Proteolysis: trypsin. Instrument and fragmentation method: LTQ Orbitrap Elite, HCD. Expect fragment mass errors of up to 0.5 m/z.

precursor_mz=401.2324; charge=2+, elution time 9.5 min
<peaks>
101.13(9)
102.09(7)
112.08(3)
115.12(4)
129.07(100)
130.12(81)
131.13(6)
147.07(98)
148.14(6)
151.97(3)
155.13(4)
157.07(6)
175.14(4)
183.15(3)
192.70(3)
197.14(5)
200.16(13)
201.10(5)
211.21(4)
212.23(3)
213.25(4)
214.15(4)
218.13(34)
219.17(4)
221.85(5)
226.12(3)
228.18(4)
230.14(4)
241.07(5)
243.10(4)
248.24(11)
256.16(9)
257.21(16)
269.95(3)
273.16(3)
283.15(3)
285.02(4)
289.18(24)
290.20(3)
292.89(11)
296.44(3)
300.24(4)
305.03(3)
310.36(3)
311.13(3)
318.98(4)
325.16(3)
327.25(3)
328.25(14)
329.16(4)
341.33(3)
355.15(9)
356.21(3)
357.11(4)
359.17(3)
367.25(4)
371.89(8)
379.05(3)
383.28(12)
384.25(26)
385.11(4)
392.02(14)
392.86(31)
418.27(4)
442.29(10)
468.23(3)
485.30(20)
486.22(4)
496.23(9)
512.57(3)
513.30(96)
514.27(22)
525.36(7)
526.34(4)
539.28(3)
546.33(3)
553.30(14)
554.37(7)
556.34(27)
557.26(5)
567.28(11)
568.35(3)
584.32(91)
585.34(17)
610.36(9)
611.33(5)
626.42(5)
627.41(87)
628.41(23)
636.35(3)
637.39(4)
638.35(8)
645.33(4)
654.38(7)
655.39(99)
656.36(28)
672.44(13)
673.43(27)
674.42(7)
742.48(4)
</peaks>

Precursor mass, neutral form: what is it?
It is 800.450 Da, since (m/z − 1.00728) × 2 gives that value.

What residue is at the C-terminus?
Lysine, written K.

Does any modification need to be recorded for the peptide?
No modification to report.

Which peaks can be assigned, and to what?
  147.07 y1
  218.13 y2
  289.18 y3
  418.27 y4
  546.33 y5
  645.33 y6
  256.16 b2
  384.25 b3
  513.30 b4
  257.21 b4^2
  584.32 b5
  292.89 b5^2
  655.39 b6
  328.25 b6^2
  200.16 y2-H2O
  367.25 b3-NH3
  496.23 b4-NH3
  567.28 b5-NH3
  637.39 b6-H2O
  638.35 b6-NH3
  129.07 a1
  228.18 a2
  485.30 a4
  556.34 a5
  385.11 b3 iso1
  514.27 b4 iso1
  568.35 b5-NH3 iso1
  585.34 b5 iso1
  656.36 b6 iso1

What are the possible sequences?
RVQEAAK (secure)